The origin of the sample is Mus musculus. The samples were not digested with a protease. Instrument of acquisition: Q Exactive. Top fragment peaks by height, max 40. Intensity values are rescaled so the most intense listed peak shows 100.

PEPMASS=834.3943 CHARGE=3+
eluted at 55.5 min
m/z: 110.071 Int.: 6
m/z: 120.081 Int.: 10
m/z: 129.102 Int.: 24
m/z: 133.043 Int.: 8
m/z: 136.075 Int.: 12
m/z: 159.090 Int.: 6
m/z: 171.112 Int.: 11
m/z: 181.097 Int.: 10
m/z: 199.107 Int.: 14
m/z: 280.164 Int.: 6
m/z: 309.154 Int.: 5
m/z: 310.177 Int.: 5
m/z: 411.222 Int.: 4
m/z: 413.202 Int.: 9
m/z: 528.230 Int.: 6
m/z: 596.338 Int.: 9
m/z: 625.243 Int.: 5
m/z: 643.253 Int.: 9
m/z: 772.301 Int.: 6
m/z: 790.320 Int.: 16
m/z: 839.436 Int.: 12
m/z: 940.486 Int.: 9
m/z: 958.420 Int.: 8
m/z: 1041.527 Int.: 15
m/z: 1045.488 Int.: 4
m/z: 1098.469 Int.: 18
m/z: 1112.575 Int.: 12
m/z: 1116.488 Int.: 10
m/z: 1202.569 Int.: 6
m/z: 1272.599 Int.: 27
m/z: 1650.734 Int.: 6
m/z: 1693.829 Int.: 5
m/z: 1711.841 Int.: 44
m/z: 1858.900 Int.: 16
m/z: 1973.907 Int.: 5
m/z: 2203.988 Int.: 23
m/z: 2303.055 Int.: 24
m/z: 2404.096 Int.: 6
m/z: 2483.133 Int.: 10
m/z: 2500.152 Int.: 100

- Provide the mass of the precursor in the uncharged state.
  Result 2500.161 Da; calc: (m/z − 1.00728) × 3.

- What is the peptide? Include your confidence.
  PTVDDDFPAGTLC(cam)ATTGWGKTKY (confidence 0.99)

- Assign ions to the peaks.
  310.177 -> y2, 411.222 -> y3, 596.338 -> y5, 839.436 -> y7, 940.486 -> y8, 1041.527 -> y9, 1112.575 -> y10, 1272.599 -> y11, 1711.841 -> y16, 1858.900 -> y17, 1973.907 -> y18, 2203.988 -> y20, 2303.055 -> y21, 2404.096 -> y22, 1202.569 -> y22++, 199.107 -> b2, 413.202 -> b4, 528.230 -> b5, 643.253 -> b6, 790.320 -> b7, 958.420 -> b9, 1116.488 -> b11, 1693.829 -> y16-H2O, 181.097 -> b2-H2O, 280.164 -> b3-H2O, 625.243 -> b6-H2O, 772.301 -> b7-H2O, 1098.469 -> b11-H2O, 171.112 -> a2, 120.081 -> Imm-F, 133.043 -> Imm-C(cam), 136.075 -> Imm-Y, 159.090 -> Imm-W

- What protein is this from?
  Chymotrypsinogen B (Ctrb1, Q9CR35), residues 142 to 164.

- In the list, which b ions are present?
  b2, b4, b5, b6, b7, b9 and b11.

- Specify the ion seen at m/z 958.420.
  The peak at m/z 958.420 belongs to b9, i.e. the first 9 residues (PTVDDDFPA), charge 1+.

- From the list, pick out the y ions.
  y2, y3, y5, y7, y8, y9, y10, y11, y16, y17, y18, y20, y21 and y22.